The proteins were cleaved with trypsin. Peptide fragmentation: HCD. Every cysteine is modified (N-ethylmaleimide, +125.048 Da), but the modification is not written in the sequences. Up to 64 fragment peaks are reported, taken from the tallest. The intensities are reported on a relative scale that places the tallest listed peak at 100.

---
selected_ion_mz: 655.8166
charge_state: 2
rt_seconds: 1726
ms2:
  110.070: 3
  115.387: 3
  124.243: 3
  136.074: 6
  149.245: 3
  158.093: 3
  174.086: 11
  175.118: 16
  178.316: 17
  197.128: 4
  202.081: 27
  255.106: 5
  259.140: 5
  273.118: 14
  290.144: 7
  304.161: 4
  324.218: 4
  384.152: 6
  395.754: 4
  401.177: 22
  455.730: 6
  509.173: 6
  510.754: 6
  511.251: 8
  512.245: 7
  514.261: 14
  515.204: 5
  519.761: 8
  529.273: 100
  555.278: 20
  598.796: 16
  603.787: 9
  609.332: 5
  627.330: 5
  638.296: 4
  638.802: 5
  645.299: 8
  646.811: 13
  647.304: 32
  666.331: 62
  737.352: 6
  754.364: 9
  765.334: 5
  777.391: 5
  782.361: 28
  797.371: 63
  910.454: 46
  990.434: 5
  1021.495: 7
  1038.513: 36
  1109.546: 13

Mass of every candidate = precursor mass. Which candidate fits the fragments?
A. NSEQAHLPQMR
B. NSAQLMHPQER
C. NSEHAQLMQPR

B, NSAQLMHPQER. In terms of matched b and y ions, the counts are 5 for A, 18 for B and 5 for C.

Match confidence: high
Matched peaks:
immonium H	110.070
y(1)-NH3	158.093
a(2)	174.086
y(1)	175.118
b(2)	202.081
b(3)-H2O	255.106
b(3)	273.118
y(2)	304.161
b(4)-NH3	384.152
b(4)	401.177
y(7)²⁺	455.730
y(8)-H2O²⁺	510.754
y(8)-NH3²⁺	511.251
y(4)-NH3	512.245
b(5)	514.261
y(8)²⁺	519.761
y(4)	529.273
y(9)²⁺	555.278
y(10)²⁺	598.796
b(6)	645.299
p-H2O²⁺	646.811
p-NH3²⁺	647.304
y(5)	666.331
a(7)	754.364
b(7)-NH3	765.334
b(7)	782.361
y(6)	797.371
y(7)	910.454
b(9)-NH3	990.434
y(8)-NH3	1021.495
y(8)	1038.513
y(9)	1109.546